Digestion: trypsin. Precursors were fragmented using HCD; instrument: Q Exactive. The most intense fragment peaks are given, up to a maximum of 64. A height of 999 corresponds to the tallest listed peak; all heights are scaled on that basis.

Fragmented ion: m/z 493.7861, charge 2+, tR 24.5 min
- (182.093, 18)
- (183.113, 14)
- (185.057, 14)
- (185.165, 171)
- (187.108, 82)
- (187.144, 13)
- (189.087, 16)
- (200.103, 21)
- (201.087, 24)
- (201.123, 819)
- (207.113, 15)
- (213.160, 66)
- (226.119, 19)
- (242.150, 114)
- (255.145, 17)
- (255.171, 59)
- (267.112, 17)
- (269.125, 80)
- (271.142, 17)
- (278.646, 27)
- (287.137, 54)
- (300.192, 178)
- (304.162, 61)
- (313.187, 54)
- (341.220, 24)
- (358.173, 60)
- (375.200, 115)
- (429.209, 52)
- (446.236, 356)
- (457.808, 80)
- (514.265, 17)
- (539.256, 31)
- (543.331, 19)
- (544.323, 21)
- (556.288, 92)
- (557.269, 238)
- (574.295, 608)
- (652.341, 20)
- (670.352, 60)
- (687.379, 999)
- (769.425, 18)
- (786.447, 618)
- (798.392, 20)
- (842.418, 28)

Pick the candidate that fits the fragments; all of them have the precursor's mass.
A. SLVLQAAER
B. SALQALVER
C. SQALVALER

Choose A, SLVLQAAER. Matching the b and y ions to the spectrum gives 8 for A, 1 for B and 2 for C.

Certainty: confident
Ion assignments: 183.113 b2-H2O, 185.165 internal-LV-CO, 200.103 internal-QA, 201.087 internal-AE, 201.123 b2, 213.160 internal-LV, 242.150 internal-LQ, 271.142 internal-QAA, 278.646 y5-H2O^2, 287.137 y2-NH3, 300.192 b3, 304.162 y2, 313.187 internal-LQA, 341.220 internal-VLQ, 358.173 y3-NH3, 375.200 y3, 429.209 y4-NH3, 446.236 y4, 556.288 y5-H2O, 557.269 y5-NH3, 574.295 y5, 670.352 y6-NH3, 687.379 y6, 769.425 y7-NH3, 786.447 y7